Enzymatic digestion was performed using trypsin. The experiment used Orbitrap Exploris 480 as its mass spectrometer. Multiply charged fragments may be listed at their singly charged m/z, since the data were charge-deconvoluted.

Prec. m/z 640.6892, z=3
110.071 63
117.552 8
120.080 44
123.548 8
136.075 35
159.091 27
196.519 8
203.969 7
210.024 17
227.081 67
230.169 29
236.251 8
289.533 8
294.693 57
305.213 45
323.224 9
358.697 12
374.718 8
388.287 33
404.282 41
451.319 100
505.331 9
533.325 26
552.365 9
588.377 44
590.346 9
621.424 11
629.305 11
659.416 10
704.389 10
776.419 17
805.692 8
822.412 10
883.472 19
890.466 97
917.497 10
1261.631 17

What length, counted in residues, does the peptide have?
Its length is 12 residues.

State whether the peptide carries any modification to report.
Yes, it carries a TMTpro tag on the N-terminus and a TMTpro tag on K12.

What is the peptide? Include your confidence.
{"(+304.21)-VEGWGGIEEAHK(+304.21)": "99%"}

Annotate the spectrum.
y1 = 451.319, b6 = 890.466, imm H = 110.071, y2 2+ = 294.693, cleaved tag = 305.213, y2 = 588.377, b1 = 404.282, imm W = 159.091, b2 = 533.325, b4 = 776.419, b9 = 1261.631, y3 = 659.416, y5 = 917.497, b3 = 590.346, a2 = 505.331

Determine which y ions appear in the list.
y1, y2, y3 and y5.